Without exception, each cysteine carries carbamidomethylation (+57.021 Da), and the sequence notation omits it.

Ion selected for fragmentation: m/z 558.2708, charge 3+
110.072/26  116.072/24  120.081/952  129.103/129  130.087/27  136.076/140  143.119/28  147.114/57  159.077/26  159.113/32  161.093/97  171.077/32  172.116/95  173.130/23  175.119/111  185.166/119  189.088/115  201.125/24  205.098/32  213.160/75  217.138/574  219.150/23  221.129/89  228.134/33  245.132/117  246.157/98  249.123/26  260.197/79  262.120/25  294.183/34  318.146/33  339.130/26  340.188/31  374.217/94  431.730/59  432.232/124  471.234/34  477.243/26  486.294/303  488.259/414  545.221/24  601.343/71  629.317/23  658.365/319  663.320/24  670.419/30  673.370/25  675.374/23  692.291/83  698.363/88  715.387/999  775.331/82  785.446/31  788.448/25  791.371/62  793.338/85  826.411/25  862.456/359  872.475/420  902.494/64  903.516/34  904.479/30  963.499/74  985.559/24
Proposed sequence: TSQ[Deamidated]GTSFTFGGLNQAR, 99%
Mods: deamidation on Q3; Theoretical neutral mass: 1671.7853 Da; Matched intensity: 58%; Protein match: Ecto-ADP-ribosyltransferase 3 (ART3, Q13508); Position in protein: 164-179; Precursor neutral mass: 1671.791 Da
Peaks accounted for:
110.072/26 [?]  116.072/24 [?]  120.081/952 [F immonium]  129.103/129 [?]  130.087/27 [?]  136.076/140 [?]  143.119/28 [?]  147.114/57 [?]  159.077/26 [GT internal]  159.113/32 [?]  161.093/97 [a2+]  171.077/32 [b2-H2O+]  172.116/95 [?]  173.130/23 [?]  175.119/111 [y1+]  185.166/119 [?]  189.088/115 [b2+]  201.125/24 [?]  205.098/32 [FG internal]  213.160/75 [?]  217.138/574 [?]  219.150/23 [?]  221.129/89 [FT-CO internal]  228.134/33 [LN internal]  245.132/117 [?]  246.157/98 [y2+]  249.123/26 [FT internal]  260.197/79 [?]  262.120/25 [FGG internal]  294.183/34 [?]  318.146/33 [?]  339.130/26 [?]  340.188/31 [?]  374.217/94 [y3+]  431.730/59 [y8++]  432.232/124 [?]  471.234/34 [y4-NH3+]  477.243/26 [?]  486.294/303 [?]  488.259/414 [y4+]  545.221/24 [b6-H2O+]  601.343/71 [y5+]  629.317/23 [?]  658.365/319 [y6+]  663.320/24 [?]  670.419/30 [?]  673.370/25 [?]  675.374/23 [?]  692.291/83 [b7-H2O+]  698.363/88 [y7-NH3+]  715.387/999 [y7+]  775.331/82 [?]  785.446/31 [?]  788.448/25 [?]  791.371/62 [?]  793.338/85 [b8-H2O+]  826.411/25 [?]  862.456/359 [y8+]  872.475/420 [?]  902.494/64 [?]  903.516/34 [?]  904.479/30 [?]  963.499/74 [y9+]  985.559/24 [?]

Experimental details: The sample was obtained from Homo sapiens. Protein cleavage by trypsin. Frag. method: HCD.